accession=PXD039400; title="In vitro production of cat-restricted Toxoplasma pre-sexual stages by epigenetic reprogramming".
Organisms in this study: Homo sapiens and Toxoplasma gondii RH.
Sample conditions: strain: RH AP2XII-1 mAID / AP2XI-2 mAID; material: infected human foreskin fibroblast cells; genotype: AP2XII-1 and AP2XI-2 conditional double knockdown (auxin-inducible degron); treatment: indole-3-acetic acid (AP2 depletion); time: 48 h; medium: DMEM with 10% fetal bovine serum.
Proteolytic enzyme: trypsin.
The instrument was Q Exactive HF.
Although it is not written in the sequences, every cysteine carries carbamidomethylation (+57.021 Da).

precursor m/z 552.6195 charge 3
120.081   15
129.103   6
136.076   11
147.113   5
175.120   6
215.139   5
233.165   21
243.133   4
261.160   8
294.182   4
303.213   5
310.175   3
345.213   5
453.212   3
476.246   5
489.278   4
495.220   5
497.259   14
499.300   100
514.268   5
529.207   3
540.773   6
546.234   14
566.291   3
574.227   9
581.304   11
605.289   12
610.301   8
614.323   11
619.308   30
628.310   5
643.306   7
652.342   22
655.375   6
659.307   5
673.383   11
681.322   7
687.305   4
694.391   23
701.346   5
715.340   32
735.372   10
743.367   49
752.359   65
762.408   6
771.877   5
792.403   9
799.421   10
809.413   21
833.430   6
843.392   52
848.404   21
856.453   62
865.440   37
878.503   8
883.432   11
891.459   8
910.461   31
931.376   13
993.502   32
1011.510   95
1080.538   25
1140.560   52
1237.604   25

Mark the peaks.
136.08 imm. Y; 175.12 y1; 495.22 int(HIED); 497.26 y8++; 499.30 y4; 540.77 y9++; 614.32 y5; 715.34 y12++; 743.37 y6; 771.88 y13++; 856.45 y7; 993.50 y8; 1080.54 y9

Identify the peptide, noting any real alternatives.
LLADYSHIEDPVQR
Conf.: 99%
Alternatives: n/a

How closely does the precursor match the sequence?
Calculated m/z: 552.6178; error: +3.1 ppm.

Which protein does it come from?
Uncharacterized protein (BN1205_081500, B9QEW0, Toxoplasma gondii), residues 303 to 316.

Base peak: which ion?
m/z 499.300 = y4; the last 4 residues (PVQR), charge 1+.

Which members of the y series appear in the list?
y1, y4, y5, y6, y7, y8, y9, y12 and y13.